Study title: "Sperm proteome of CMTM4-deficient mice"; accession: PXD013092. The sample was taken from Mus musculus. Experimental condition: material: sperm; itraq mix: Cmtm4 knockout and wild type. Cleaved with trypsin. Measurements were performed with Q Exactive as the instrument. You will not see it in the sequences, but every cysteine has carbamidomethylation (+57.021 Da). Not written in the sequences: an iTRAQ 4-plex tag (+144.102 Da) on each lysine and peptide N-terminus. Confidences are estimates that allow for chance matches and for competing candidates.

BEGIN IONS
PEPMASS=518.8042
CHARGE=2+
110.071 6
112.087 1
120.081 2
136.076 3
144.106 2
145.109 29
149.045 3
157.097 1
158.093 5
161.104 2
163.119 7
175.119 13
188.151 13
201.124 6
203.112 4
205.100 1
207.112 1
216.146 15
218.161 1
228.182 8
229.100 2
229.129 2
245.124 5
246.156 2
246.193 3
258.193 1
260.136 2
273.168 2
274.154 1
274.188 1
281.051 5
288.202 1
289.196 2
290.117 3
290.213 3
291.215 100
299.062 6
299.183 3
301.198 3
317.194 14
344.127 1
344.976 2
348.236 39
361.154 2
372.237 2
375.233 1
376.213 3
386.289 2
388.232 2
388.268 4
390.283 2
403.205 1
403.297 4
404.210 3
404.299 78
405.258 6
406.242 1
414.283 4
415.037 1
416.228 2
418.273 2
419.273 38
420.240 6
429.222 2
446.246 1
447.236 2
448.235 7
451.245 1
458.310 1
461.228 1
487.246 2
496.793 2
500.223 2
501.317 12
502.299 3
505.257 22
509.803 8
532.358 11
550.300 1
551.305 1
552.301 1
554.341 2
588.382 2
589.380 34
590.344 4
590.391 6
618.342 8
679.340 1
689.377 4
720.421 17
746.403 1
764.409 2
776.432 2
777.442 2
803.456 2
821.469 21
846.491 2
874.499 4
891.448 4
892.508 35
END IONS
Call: ATMGLAGK
Estimated confidence: confident, 99%
Modified residues: only the fixed ones
Theoretical neutral mass: 1035.5990 Da
Precursor error: -5.0 ppm
Explained intensity: 56%
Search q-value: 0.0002
From protein: Alpha-1,3/1,6-mannosyltransferase ALG2 (Alg2, Q9DBE8)
Location: 384-391
Protein's organism: Mus musculus
Observed mass: 1035.594 Da
Peak labels:
ion	m/z
y1	291.215
y2	348.236
y3	419.273
y4	532.358
y5	589.380
y6	720.421
y7	821.469
b1	216.146
b2	317.194
b3	448.235
b4	505.257
b5	618.342
b6	689.377
b7	746.403
y1-NH3	274.188
y7-H2O	803.456
b2-H2O	299.183
b4-H2O	487.246
a1	188.151
a2	289.196
a3	420.240
a5	590.344
parent-H2O^2	509.803
internal TMG	290.117
cleaved tag	145.109